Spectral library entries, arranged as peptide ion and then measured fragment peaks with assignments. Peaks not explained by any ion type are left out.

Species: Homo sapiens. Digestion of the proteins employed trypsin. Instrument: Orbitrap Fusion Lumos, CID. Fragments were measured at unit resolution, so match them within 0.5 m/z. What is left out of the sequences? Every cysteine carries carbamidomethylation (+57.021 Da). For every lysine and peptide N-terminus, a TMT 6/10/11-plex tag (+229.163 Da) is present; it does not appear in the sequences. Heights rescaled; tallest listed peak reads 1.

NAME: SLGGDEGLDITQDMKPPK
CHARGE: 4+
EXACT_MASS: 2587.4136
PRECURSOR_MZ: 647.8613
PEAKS
(285.6,0.173) [y3++], (376.3,0.118) [y1+], (464.5,0.106) [y4++], (473.4,0.099) [y2+]
(487.3,0.090) [b3+], (570.3,1.000) [y3+], (571.3,0.167) [y3+ M+1], (587.4,0.181) [y6++]
(593.9,0.340) [b10++], (635.5,0.098) [b11-H2O++], (766.1,0.172) [b13++], (815.8,0.075) [y10++]
(845.4,0.072) [b7+], (958.5,0.116) [b8+], (1010.2,0.425) [b15++], (1073.5,0.152) [b9+]
(1074.5,0.050) [b9+ M+1], (1136.6,0.148) [y17++], (1186.6,0.110) [b10+], (1187.7,0.051) [b10+ M+1]
END
ID confidence: very high

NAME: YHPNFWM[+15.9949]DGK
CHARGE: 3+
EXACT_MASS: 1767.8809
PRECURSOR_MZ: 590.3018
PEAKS
(371.4,0.762) [b4++], (376.2,0.568) [y1+], (433.3,0.736) [y2+], (434.3,0.146) [y2+ M+1]
(441.5,0.262) [y5++], (444.9,0.919) [b5++], (530.2,1.000) [b2+], (548.3,0.804) [y3+]
(549.2,0.363) [y3+ M+1], (611.6,0.958) [b7++], (695.4,0.589) [y4+], (696.4,0.304) [y4+ M+1]
(741.5,0.133) [b4+], (881.4,0.212) [y5+], (888.4,0.152) [b5+]
END
ID confidence: very high

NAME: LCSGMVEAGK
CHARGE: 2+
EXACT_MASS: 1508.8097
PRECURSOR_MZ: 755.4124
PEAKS
(315.2,0.128) [a1+], (343.2,0.315) [b1+], (376.3,0.198) [y1+], (433.3,0.378) [y2+]
(475.2,0.148) [a2+], (503.3,0.347) [b2+], (504.3,1.000) [y3+], (562.3,0.134) [a3+]
(590.3,0.163) [b3+], (615.4,0.091) [y4-H2O+], (629.2,0.094) [b4-H2O+], (633.3,0.592) [y4+]
(647.3,0.221) [b4+], (732.5,0.486) [y5+], (746.5,0.777) [precursor-H2O++], (778.4,0.505) [b5+]
(849.4,0.075) [a6+], (863.4,0.161) [y6+], (877.4,0.518) [b6+], (920.4,0.383) [y7+]
(978.5,0.069) [a7+], (1006.5,0.944) [b7+], (1007.5,0.550) [y8+], (1077.5,0.398) [b8+]
(1134.5,0.194) [b9+], (1150.5,0.074) [y9-NH3+], (1167.6,0.851) [y9+], (1168.5,0.055) [y9+ M+1]
END
ID confidence: very high

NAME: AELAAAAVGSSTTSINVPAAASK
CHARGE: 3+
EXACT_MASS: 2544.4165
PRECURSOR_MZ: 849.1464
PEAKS
(387.5,0.024) [y6++], (463.3,0.038) [y2+], (534.3,0.030) [y3+], (621.0,0.034) [b12-H2O++]
(671.6,0.090) [b13-H2O++], (771.7,0.181) [b15-H2O++], (773.5,0.415) [y6+], (774.5,0.210) [y6+ M+1]
(827.3,0.023) [b7+], (828.2,0.082) [b16-H2O++], (837.6,0.082) [b16++], (872.5,0.039) [y7+]
(887.4,1.000) [b17++], (926.5,0.047) [b8+], (927.5,0.026) [b8+ M+1], (986.5,0.104) [y8+]
(987.5,0.080) [y8+ M+1], (1006.8,0.043) [b20++], (1099.6,0.022) [y9+], (1186.7,0.030) [y10+]
(1187.7,0.016) [y10+ M+1]
END
ID confidence: very high

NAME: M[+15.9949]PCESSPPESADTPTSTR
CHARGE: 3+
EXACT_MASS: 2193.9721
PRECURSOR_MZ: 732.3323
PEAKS
(377.2,0.077) [b1+], (561.3,0.226) [y5+], (562.3,0.094) [y5+ M+1], (621.0,0.446) [y12-H2O++]
(629.8,0.908) [y12++], (662.3,0.116) [y6+], (663.3,0.056) [y6+ M+1], (674.7,0.220) [b10++]
(701.1,0.318) [b11-H2O++], (710.1,0.162) [b11++], (763.4,0.055) [b4+], (777.4,0.227) [y7+]
(818.2,0.457) [b13++], (848.4,0.087) [y8+], (849.4,0.061) [y8+ M+1], (850.4,0.096) [b5+]
(851.3,0.049) [b5+ M+1], (919.4,0.081) [b6-H2O+], (920.4,0.054) [b6-H2O+ M+1], (935.4,0.088) [y9+]
(937.4,1.000) [b6+], (1161.5,0.060) [y11+], (1258.6,0.045) [y12+]
END
ID confidence: very high